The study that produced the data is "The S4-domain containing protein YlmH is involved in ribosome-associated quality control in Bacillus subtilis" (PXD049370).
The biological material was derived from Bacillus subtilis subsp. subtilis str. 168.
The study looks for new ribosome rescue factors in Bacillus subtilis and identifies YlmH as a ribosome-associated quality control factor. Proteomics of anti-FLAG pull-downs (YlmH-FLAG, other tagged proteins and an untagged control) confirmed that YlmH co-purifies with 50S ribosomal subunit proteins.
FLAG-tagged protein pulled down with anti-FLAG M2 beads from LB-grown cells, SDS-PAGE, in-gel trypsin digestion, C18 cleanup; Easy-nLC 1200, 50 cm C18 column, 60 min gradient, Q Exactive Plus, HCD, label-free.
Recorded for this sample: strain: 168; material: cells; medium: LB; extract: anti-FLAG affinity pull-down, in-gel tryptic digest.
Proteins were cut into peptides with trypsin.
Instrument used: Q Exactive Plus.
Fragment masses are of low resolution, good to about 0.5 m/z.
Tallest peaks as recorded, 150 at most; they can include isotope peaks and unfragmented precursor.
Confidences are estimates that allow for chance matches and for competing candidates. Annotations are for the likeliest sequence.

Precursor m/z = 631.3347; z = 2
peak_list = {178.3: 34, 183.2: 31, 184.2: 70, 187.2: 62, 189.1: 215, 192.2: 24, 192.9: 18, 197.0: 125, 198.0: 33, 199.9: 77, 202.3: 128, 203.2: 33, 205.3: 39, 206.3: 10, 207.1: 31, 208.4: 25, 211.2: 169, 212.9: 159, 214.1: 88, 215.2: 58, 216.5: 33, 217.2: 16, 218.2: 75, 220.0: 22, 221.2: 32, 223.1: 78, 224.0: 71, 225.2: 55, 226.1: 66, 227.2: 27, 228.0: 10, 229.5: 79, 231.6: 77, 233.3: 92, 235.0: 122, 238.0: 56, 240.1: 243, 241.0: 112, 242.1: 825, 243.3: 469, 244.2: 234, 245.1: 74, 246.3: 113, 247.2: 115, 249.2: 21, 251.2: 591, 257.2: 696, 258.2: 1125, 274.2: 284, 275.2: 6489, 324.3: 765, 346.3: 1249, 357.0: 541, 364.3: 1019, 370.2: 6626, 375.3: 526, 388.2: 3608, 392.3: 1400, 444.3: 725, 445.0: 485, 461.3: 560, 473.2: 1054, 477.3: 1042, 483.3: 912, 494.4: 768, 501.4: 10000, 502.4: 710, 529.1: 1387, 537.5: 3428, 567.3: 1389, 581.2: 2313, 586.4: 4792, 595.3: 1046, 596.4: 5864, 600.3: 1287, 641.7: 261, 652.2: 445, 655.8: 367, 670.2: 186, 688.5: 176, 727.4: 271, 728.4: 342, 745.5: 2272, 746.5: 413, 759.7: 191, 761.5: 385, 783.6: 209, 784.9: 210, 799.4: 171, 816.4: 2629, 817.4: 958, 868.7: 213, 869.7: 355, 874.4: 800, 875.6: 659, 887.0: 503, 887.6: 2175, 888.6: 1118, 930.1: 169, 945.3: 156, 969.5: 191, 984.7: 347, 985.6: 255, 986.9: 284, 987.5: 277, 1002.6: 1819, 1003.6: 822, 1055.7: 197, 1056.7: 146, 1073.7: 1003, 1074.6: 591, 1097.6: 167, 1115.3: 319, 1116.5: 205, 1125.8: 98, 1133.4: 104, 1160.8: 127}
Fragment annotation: 275.2 -> y2; 388.2 -> y3; 501.4 -> y4; 745.5 -> y6; 816.4 -> y7; 887.6 -> y8; 444.3 -> y8^2; 1002.6 -> y9; 1073.7 -> y10; 537.5 -> y10^2; 581.2 -> y11^2; 189.1 -> b2; 375.3 -> b4; 761.5 -> b8; 874.4 -> b9; 987.5 -> b10; 257.2 -> y2-H2O; 258.2 -> y2-NH3; 370.2 -> y3-H2O; 483.3 -> y4-H2O; 727.4 -> y6-H2O; 728.4 -> y6-NH3; 364.3 -> y6-H2O^2; 869.7 -> y8-H2O; 984.7 -> y9-H2O; 242.1 -> b3-H2O; 357.0 -> b4-H2O; 502.4 -> y4 M+1; 746.5 -> y6 M+1; 817.4 -> y7 M+1; 888.6 -> y8 M+1; 1003.6 -> y9 M+1; 1074.6 -> y10 M+1
Shortlist: {"TSADAADEIIKK": "99%"}
Mods: none
Precursor mass error: -1.0 ppm
Bond coverage: 9 of 11
Observed mass: 1260.655 Da
Residues whose order the peaks leave open: D7-E8